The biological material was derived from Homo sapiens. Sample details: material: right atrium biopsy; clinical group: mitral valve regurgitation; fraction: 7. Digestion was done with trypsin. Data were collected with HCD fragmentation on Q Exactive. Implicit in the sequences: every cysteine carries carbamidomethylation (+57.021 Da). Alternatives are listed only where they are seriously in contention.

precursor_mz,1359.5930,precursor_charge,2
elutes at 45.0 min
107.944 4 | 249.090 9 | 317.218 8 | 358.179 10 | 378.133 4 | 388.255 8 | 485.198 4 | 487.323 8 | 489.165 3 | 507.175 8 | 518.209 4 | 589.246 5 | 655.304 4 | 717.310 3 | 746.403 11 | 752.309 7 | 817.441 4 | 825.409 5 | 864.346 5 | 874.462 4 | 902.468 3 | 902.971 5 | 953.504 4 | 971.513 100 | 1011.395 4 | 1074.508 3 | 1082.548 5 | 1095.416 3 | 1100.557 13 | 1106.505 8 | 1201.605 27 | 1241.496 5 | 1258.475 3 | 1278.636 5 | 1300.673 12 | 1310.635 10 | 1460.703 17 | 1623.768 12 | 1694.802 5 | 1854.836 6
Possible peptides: {"M(ox)TEEPLM(ox)CAYCVTEPGAGSDVAGIK": 0.99}
Mods: oxidation on M1 and oxidation on M7
Elemental formula: C112H180N28O42S4
Calculated monoisotopic mass: 2717.1693 Da
Mass error: +0.8 ppm
Matched intensity: 88%
Backbone bonds with an ion: 18 of 24
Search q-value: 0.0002
From protein: Medium-chain specific acyl-CoA dehydrogenase, mitochondrial (ACADM, P11310)
Protein positions: 149-173
Residues whose order the peaks leave open: M1-T2, P5-L6, G18-D20, G23-K25
Marked peaks: 249.09 b(2)+, 317.22 y(3)+, 358.18 int(PLM(ox)), 378.13 b(3)+, 388.26 y(4)+, 485.20 int(PGAGSD), 487.32 y(5)+, 489.17 b(4)-H2O+, 507.18 b(4)+, 518.21 int(PLM(ox)C), 589.25 int(PLM(ox)CA), 717.31 b(6)+, 746.40 y(8)+, 752.31 int(PLM(ox)CAY), 817.44 y(9)+, 864.35 b(7)+, 874.46 y(10)+, 953.50 y(11)-H2O+, 971.51 y(11)+, 1074.51 y(21)-CH4SO++, 1082.55 y(12)-H2O+, 1095.42 b(9)+, 1100.56 y(12)+, 1106.51 y(21)++, 1201.61 y(13)+, 1258.48 b(10)+, 1300.67 y(14)+, 1460.70 y(15)+, 1623.77 y(16)+, 1694.80 y(17)+, 1854.84 y(18)+